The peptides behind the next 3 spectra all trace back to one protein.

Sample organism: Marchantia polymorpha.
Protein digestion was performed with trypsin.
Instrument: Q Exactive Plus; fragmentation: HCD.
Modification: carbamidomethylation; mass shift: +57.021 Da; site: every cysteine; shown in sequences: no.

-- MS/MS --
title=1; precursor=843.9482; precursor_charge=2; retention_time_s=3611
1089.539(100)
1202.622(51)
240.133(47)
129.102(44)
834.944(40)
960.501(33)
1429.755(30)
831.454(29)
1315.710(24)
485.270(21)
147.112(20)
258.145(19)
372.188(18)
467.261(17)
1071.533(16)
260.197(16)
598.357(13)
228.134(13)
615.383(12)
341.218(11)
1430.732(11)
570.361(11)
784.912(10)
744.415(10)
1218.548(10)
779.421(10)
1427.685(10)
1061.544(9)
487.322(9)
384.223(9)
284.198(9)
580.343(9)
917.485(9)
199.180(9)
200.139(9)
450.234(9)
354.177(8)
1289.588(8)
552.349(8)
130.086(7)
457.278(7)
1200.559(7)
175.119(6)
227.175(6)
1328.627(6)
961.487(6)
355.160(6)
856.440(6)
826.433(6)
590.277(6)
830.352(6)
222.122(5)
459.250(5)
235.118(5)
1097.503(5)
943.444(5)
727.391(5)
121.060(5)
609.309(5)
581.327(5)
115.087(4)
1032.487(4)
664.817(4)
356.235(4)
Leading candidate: EKNLIEESEGAQVIK
Est. probability: 99%
Close rivals: none found
Peak annotations: y_1-H2O at 129.102, y_1-NH3 at 130.086, y_1 at 147.112, int LI-CO at 199.180, int NL-CO at 200.139, int LI at 227.175, int NL at 228.134, b_2-H2O at 240.133, b_2 at 258.145, y_2 at 260.197, int NLI at 341.218, b_3-H2O at 354.177, b_3-NH3 at 355.160, b_3 at 372.188, a_4 at 457.278, b_4-H2O at 467.261, b_4 at 485.270, y_4 at 487.322, a_5 at 570.361, b_5-H2O at 580.343, b_5-NH3 at 581.327, b_5 at 598.357, y_6 at 615.383, b_12^2 at 664.817, b_6 at 727.391, y_7 at 744.415, y_14^2 at 779.421, y_8 at 831.454, precursor-H2O^2 at 834.944, b_7 at 856.440, y_9 at 960.501, y_10-H2O at 1071.533, y_10 at 1089.539, b_11 at 1200.559, y_11 at 1202.622, y_12 at 1315.710, b_12 at 1328.627, b_13 at 1427.685, y_13 at 1429.755

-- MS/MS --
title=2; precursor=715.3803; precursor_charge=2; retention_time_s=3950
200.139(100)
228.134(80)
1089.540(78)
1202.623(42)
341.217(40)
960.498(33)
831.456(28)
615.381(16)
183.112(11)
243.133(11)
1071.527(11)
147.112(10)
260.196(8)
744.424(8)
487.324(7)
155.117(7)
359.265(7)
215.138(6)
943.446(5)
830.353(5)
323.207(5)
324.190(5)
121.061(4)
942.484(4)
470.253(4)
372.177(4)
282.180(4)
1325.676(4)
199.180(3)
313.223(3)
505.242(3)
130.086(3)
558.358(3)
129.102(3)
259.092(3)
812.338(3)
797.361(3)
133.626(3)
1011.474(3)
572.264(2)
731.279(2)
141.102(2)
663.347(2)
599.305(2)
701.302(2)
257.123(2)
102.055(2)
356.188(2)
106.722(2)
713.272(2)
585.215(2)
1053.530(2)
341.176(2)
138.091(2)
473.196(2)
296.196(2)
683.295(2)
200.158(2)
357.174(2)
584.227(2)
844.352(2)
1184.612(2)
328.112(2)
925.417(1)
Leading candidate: NLIEESEGAQVIK
Est. probability: 99%
Close rivals: none found
Peak annotations: imm. E at 102.055, y_1-H2O at 129.102, y_1-NH3 at 130.086, y_1 at 147.112, a_2 at 200.139, int IE-CO at 215.138, b_2 at 228.134, int IE at 243.133, int GAQ at 257.123, int EE at 259.092, y_2 at 260.196, a_3 at 313.223, b_3-H2O at 323.207, b_3-NH3 at 324.190, b_3 at 341.217, y_3 at 359.265, int IEE at 372.177, y_4 at 487.324, y_5 at 558.358, b_5 at 599.305, y_6 at 615.381, y_7 at 744.424, b_7-H2O at 797.361, y_8 at 831.456, b_9-H2O at 925.417, y_9-H2O at 942.484, y_9 at 960.498, y_10-H2O at 1071.527, y_10 at 1089.540, y_11-H2O at 1184.612, y_11 at 1202.623

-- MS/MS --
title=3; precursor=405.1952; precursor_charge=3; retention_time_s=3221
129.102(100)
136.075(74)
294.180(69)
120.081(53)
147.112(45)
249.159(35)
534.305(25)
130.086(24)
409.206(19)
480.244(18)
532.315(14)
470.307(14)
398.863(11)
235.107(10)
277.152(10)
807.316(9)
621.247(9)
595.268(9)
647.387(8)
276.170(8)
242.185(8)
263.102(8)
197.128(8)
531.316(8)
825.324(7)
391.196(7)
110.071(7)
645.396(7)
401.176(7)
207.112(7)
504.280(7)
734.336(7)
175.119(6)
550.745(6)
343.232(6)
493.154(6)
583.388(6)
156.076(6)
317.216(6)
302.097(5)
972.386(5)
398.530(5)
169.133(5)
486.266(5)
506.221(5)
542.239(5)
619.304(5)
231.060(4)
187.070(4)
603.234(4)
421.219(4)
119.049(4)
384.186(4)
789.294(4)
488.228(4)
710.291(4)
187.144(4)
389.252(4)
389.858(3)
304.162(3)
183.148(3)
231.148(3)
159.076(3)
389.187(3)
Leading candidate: LKFDDDADFK
Est. probability: 99%
Close rivals: none found
Peak annotations: imm. F at 120.081, y_1-H2O at 129.102, y_1-NH3 at 130.086, y_1 at 147.112, int DA-CO at 159.076, int DA at 187.070, int DD at 231.060, int FD-CO at 235.107, b_2 at 242.185, int FD at 263.102, y_2-H2O at 276.170, y_2-NH3 at 277.152, y_2 at 294.180, int DDA at 302.097, b_3 at 389.252, y_3-H2O at 391.196, y_3 at 409.206, y_4 at 480.244, b_4-H2O at 486.266, int FDDD at 493.154, b_4 at 504.280, int KFDD at 506.221, y_9-NH3^2 at 542.239, y_9^2 at 550.745, y_5 at 595.268, b_5 at 619.304, y_6 at 710.291, b_6 at 734.336, y_7-H2O at 807.316, y_7 at 825.324, y_8 at 972.386

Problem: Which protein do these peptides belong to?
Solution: arginine--tRNA ligase (AXG93_3459s1170, A0A176W4C6).

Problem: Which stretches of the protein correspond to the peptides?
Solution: LKFDDDADFK (307-316), EKNLIEESEGAQVIK (380-394), NLIEESEGAQVIK (382-394).

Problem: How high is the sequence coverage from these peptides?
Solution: The sequence coverage is 25 of 680 residues, equal to 4%.